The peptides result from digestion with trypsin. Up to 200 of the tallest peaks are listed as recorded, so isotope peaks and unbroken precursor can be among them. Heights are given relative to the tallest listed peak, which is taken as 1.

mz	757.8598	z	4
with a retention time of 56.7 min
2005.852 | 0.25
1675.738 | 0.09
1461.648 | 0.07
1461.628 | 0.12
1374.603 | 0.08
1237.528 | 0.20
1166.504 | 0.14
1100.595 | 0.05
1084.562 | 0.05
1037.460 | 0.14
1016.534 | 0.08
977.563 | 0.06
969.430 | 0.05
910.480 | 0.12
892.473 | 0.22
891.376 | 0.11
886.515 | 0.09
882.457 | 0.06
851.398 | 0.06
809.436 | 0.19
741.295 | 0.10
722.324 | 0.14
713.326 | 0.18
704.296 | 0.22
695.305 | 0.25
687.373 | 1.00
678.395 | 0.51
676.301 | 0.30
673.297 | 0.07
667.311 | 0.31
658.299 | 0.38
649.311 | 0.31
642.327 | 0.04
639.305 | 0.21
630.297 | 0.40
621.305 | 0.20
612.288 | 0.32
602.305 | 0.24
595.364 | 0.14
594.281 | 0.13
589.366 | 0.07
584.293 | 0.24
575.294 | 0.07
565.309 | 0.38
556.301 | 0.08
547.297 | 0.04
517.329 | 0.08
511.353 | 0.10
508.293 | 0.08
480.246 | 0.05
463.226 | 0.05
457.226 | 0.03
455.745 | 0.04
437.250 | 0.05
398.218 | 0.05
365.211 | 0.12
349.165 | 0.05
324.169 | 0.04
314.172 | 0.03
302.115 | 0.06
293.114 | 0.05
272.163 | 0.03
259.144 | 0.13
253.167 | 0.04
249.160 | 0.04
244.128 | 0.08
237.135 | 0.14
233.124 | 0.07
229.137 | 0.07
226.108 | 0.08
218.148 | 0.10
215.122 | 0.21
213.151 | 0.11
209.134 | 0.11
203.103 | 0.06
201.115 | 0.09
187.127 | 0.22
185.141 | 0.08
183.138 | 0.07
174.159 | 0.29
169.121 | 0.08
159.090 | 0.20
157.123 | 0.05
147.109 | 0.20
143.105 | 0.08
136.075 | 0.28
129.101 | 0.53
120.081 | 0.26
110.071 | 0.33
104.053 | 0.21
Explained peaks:
678.395	b7
565.309	b6
110.071	Imm-H
120.081	Imm-F
2005.852	y18
892.473	b9-H2O
104.053	Imm-M
159.090	Imm-W
1237.528	y11
809.436	b8
1037.460	y9
237.135	b2
722.324	y13-H2O++
1166.504	y10
910.480	b9
1461.628	y13
365.211	y3
218.148	y2
1675.738	y15
1374.603	y12
508.293	b5
851.398	y7
463.226	y4-NH3
480.246	y4
437.250	b4
547.297	b6-H2O
455.745	b9++
324.169	b3
272.163	int(SLA)
Interpretation: HVSLAGLMTIGSWDVSHAEGEENQDFAK, probability 99%
PTMs: none
Molecular formula: C131H198N36O45S
Calculated mass: 3027.4032 Da
Precursor mass error: +2.3 ppm
Cleavages seen: 19 of 27
Measured neutral mass: 3027.410 Da
Residues the ladder does not order: H1-V2, G11-W13, D14-V15, G20-E21, E22-Q24, A27-K28